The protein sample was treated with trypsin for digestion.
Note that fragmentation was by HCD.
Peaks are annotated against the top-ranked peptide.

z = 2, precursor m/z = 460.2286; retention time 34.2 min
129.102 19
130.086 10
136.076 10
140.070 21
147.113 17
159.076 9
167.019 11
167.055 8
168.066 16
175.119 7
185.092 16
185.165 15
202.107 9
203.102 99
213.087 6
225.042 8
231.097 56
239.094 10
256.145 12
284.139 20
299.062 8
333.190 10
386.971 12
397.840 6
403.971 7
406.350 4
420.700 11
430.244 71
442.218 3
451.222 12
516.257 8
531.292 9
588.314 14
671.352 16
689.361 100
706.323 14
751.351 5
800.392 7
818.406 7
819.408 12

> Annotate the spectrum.
mz,ion
147.11,y1+
333.19,y2+
430.24,y3+
531.29,y4+
588.31,y5+
689.36,y6+
818.41,y7+
231.10,b2+
129.10,y1-H2O+
130.09,y1-NH3+
671.35,y6-H2O+
800.39,y7-H2O+
213.09,b2-H2O+
203.10,a2+
451.22,p-H2O++
159.08,internal TG
256.15,internal PW-CO
284.14,internal PW

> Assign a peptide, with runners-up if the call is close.
TETGTPWK
Estimated confidence: 99%